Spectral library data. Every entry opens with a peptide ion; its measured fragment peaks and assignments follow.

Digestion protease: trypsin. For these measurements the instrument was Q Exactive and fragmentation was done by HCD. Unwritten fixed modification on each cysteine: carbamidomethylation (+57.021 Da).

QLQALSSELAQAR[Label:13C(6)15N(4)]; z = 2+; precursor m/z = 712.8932
1. 101.0718 / 53 "a1"
2. 102.0557 / 12 "immonium E"
3. 110.0716 / 16
4. 120.0815 / 71
5. 129.0662 / 18
6. 129.1028 / 37
7. 136.0758 / 56
8. 137.1044 / 16
9. 137.1168 / 53
10. 155.1276 / 40
11. 157.1343 / 16
12. 159.0929 / 11
13. 173.1290 / 30 "internal LS-CO"
14. 176.1069 / 11
15. 185.0924 / 12
16. 185.1286 / 87 "y1"
17. 185.1654 / 13
18. 196.1448 / 18
19. 197.1291 / 48
20. 198.0890 / 9
21. 199.0729 / 9
22. 200.1390 / 10
23. 201.0872 / 12
24. 201.1240 / 16 "internal LS"
25. 210.0229 / 9
26. 213.0875 / 12
27. 214.1555 / 51 "a2"
28. 215.1394 / 17 "internal EL-CO"
29. 221.1292 / 16
30. 224.1395 / 19 "b2-H2O"
31. 225.1237 / 19 "b2-NH3"
32. 230.0805 / 10
33. 242.1511 / 19 "b2"
34. 243.1343 / 13 "internal EL"
35. 249.1607 / 10
36. 272.1602 / 36 "internal ALS"
37. 277.1204 / 10
38. 327.9731 / 10
39. 353.1822 / 78 "b3-NH3"
40. 370.2077 / 14 "b3"
41. 424.2195 / 34 "b4-NH3"
42. 509.2353 / 12
43. 568.3458 / 11 "y5"
44. 585.3485 / 15
45. 656.3854 / 35
46. 703.8708 / 35 "prec-H2O(2+)"
47. 784.4052 / 18 "y7"
48. 871.4531 / 100 "y8"
49. 984.5152 / 39 "y9"
50. 1055.5558 / 14 "y10"
51. 1183.6224 / 37 "y11"
Assignment confidence: very high, 99%

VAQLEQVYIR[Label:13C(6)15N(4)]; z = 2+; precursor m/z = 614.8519
1. 101.0718 / 100 "immonium Q"
2. 102.0555 / 19 "immonium E"
3. 110.0721 / 19
4. 120.0812 / 61
5. 129.1025 / 20
6. 136.0763 / 51 "immonium Y"
7. 137.1169 / 18
8. 143.1182 / 63 "a2"
9. 155.0819 / 15
10. 155.1279 / 12
11. 157.1331 / 12
12. 171.1137 / 59 "b2"
13. 185.1275 / 65 "y1"
14. 197.1301 / 15
15. 200.1029 / 18 "internal AQ"
16. 298.2114 / 17 "y2"
17. 299.1720 / 60 "b3"
18. 461.2757 / 19 "y3"
19. 520.7925 / 40 "y8-H2O(2+)"
20. 560.3445 / 18 "y4"
21. 688.4023 / 21 "y5"
22. 817.4466 / 63 "y6"
23. 930.5316 / 89 "y7"
24. 1058.5691 / 16
Assignment confidence: very high, 99%

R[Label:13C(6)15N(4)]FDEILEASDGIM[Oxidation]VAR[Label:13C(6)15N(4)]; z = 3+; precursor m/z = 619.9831
1. 101.0716 / 28
2. 102.0556 / 52 "immonium E"
3. 110.0717 / 31
4. 120.0812 / 80 "immonium F"
5. 129.0661 / 10
6. 129.1026 / 33
7. 130.0867 / 11
8. 136.0759 / 36
9. 137.1057 / 8
10. 137.1166 / 60
11. 143.1182 / 35
12. 147.1133 / 7
13. 155.0808 / 7
14. 155.1273 / 26
15. 159.0772 / 10
16. 159.0917 / 10
17. 171.1135 / 8
18. 173.1289 / 9
19. 178.0534 / 9
20. 183.1130 / 7
21. 185.1284 / 50 "y1"
22. 185.1658 / 8
23. 197.1292 / 7
24. 199.1808 / 25
25. 213.1604 / 20
26. 215.1397 / 10
27. 216.0984 / 30
28. 227.1753 / 25
29. 243.1351 / 10
30. 256.0935 / 8 "internal ASD-H2O"
31. 256.1656 / 10 "y2"
32. 258.1469 / 8
33. 274.1046 / 7 "internal ASD"
34. 284.1943 / 10
35. 302.1948 / 11
36. 313.1141 / 12
37. 329.1819 / 9
38. 331.1248 / 12 "internal ASDG"
39. 383.2267 / 11
40. 384.1900 / 22
41. 402.1998 / 13
42. 412.1835 / 9 "b3-NH3"
43. 430.1940 / 25
44. 470.2576 / 46
45. 502.2690 / 11 "y4"
46. 530.3242 / 9
47. 558.2563 / 41 "b4"
48. 583.3450 / 59
49. 596.3488 / 10
50. 608.3763 / 27 "y6-CH4SO"
51. 615.3573 / 8 "y5"
52. 671.3409 / 66 "b5"
53. 672.3589 / 34
54. 696.4307 / 66
55. 784.4263 / 48 "b6"
56. 787.3959 / 11 "y7"
57. 799.4235 / 25
58. 809.5167 / 100
59. 810.5053 / 34
60. 874.4346 / 13 "y8"
61. 881.4710 / 11 "y9-CH4SO"
62. 913.4654 / 29 "b7"
63. 965.5986 / 12
Assignment confidence: very high, 99%

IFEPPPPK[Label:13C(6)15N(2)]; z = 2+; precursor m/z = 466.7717
1. 101.0715 / 8
2. 102.0557 / 16 "immonium E"
3. 110.0719 / 24
4. 113.0711 / 3
5. 115.0871 / 4
6. 120.0813 / 100 "immonium F"
7. 126.0552 / 11
8. 129.1027 / 9
9. 130.0865 / 3
10. 136.0761 / 20
11. 137.1039 / 20
12. 137.1167 / 52 "y1-H2O"
13. 141.1027 / 3
14. 143.1180 / 3
15. 155.1275 / 27 "y1"
16. 159.0767 / 3
17. 159.1130 / 15
18. 167.1174 / 3 "internal PP-CO"
19. 169.0976 / 3
20. 173.1286 / 13
21. 175.1193 / 3
22. 178.0534 / 3
23. 180.1024 / 12
24. 181.0610 / 7
25. 181.0969 / 6
26. 185.1277 / 17
27. 195.1135 / 10 "internal PP"
28. 197.1283 / 6
29. 199.1082 / 3
30. 199.1803 / 6
31. 201.1239 / 9
32. 209.0923 / 8
33. 215.1392 / 3
34. 217.0825 / 15
35. 233.1653 / 75 "a2"
36. 245.0777 / 3
37. 249.1246 / 12 "internal FE-CO"
38. 252.1800 / 25 "y2"
39. 255.0153 / 10
40. 261.1601 / 29 "b2"
41. 272.1718 / 9 "y5(2+)"
42. 277.1188 / 6 "internal FE"
43. 306.1459 / 6
44. 349.2329 / 56 "y3"
45. 360.5303 / 6
46. 368.8862 / 5
47. 370.8831 / 10
48. 412.8770 / 3
49. 429.8536 / 9
50. 430.8395 / 10
51. 446.2864 / 47 "y4"
52. 447.8665 / 3
53. 448.8479 / 12
54. 470.7251 / 3
55. 471.2251 / 6 "internal FEPP"
56. 484.2526 / 8
57. 506.7171 / 9
58. 525.3337 / 3
59. 543.3394 / 57 "y5"
60. 609.3608 / 7
61. 654.3745 / 13 "y6-H2O"
62. 672.3768 / 9 "y6"
63. 673.3642 / 3
64. 819.4521 / 10 "y7"
Assignment confidence: very high, 99%

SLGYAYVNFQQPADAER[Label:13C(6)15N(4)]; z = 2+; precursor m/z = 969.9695
1. 129.1023 / 10
2. 136.0760 / 68 "immonium Y"
3. 173.1293 / 56 "a2"
4. 185.1275 / 32 "y1"
5. 193.0975 / 11 "internal GY-CO"
6. 201.1230 / 43 "b2"
7. 221.0921 / 15 "internal GY"
8. 235.1058 / 8 "internal YA"
9. 258.1451 / 18 "b3"
10. 292.1293 / 30 "internal GYA"
11. 319.1660 / 11
12. 385.2068 / 33 "y3"
13. 393.2156 / 11
14. 397.3148 / 9
15. 403.1972 / 15 "b4-H2O"
16. 425.2148 / 10 "internal QQPA"
17. 474.2355 / 31 "b5-H2O"
18. 492.2413 / 14 "b5"
19. 637.2955 / 16 "b6-H2O"
20. 655.3040 / 10 "b6"
21. 668.3253 / 100 "y6"
22. 778.3648 / 10 "y7-H2O"
23. 796.3751 / 17 "y7"
24. 833.7150 / 12
25. 924.4448 / 56 "y8"
26. 1071.4888 / 47 "y9"
27. 1185.5632 / 93 "y10"
28. 1186.5305 / 39
29. 1219.0985 / 11
30. 1278.9832 / 11
31. 1284.6227 / 63 "y11"
32. 1447.6526 / 48
33. 1448.6742 / 15
34. 1518.7025 / 41 "y13"
Assignment confidence: very high, 99%